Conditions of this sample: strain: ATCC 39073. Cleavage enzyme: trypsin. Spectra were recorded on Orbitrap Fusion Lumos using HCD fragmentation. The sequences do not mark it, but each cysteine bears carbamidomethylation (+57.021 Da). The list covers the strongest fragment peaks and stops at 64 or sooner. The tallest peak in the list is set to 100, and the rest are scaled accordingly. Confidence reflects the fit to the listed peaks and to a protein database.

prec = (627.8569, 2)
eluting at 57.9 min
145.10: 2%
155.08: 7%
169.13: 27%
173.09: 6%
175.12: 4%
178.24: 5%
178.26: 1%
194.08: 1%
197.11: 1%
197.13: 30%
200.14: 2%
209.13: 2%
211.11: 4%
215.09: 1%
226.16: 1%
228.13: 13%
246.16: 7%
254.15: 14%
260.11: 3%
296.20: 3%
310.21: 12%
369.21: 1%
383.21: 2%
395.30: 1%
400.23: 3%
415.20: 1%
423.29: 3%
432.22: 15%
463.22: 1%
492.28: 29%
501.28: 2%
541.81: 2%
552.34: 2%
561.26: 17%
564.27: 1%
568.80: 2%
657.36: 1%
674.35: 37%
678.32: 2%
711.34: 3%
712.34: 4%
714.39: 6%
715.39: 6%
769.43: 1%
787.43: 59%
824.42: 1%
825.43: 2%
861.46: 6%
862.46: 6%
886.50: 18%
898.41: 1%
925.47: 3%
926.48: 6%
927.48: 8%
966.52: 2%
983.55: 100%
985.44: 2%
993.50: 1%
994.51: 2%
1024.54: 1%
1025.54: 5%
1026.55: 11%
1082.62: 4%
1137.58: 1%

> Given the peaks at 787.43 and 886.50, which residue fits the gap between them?
The residue mass of valine (V) is 99.07, which matches the gap of 99.07.

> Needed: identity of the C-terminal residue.
Arginine, R.

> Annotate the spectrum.
175.12: y1+; 246.16: y2+; 432.22: y4+; 561.26: y5+; 674.35: y6+; 787.43: y7+; 886.50: y8+; 983.55: y9+; 492.28: y9++; 1082.62: y10+; 541.81: y10++; 173.09: b2+; 369.21: b4+; 415.20: y4-NH3+; 966.52: y9-NH3+; 155.08: b2-H2O+; 254.15: b3-H2O+; 145.10: a2+; 169.13: VP-CO internal; 197.13: VP internal; 296.20: VPV internal; 310.21: PVI internal; 423.29: PVIL internal; 552.34: PVILE internal

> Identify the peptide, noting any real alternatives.
ATVPVILEGEAR (0.99)
Apparently also in the isolation window: AGMMFGGVTPGAR [z=2] - 260.11: b3+; 400.23: y4+; 501.28: y5+; 714.39: y8+; 861.46: y9+